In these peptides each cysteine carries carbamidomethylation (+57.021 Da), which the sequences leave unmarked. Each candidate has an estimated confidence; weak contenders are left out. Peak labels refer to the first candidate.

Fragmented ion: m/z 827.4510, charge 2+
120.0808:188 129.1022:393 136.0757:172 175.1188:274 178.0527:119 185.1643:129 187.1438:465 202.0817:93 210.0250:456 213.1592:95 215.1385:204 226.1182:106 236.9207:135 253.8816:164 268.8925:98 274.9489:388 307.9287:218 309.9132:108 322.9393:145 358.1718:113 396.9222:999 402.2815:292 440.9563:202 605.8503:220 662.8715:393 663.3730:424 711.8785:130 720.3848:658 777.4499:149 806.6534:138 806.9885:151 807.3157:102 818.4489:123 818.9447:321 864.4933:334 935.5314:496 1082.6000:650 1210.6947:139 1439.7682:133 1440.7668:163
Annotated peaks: immonium F = 120.0808 | y1+ = 175.1188 | a2+ = 187.1438 | b2+ = 215.1385 | N[Deamidated]NK internal = 358.1718 | y3+ = 402.2815 | y10++ = 605.8503 | y11++ = 662.8715 | y11++ isotope = 663.3730 | y12-NH3++ = 711.8785 | y12++ = 720.3848 | parent-H2O++ = 818.4489 | parent-NH3++ = 818.9447 | y7+ = 864.4933 | y8+ = 935.5314 | y9+ = 1082.6000 | y10+ = 1210.6947 | y12+ = 1439.7682 | y12+ isotope = 1440.7668
Call: TLN[Deamidated]NKFASFIDKVR - 0.90; alternatively TLNN[Deamidated]KFASFIDKVR - 0.10
The peaks do not settle the modification site.
Modified residues: deamidation on N3 | Formula: C75H120N20O22 | Error: -0.7 ppm | Matched intensity: 56%

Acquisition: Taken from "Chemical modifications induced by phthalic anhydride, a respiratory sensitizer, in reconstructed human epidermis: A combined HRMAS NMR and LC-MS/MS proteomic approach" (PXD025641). Origin (species): Homo sapiens. Sample details: material: reconstructed human epidermis. The protein sample was treated with trypsin for digestion. Source instrument: Q Exactive HF.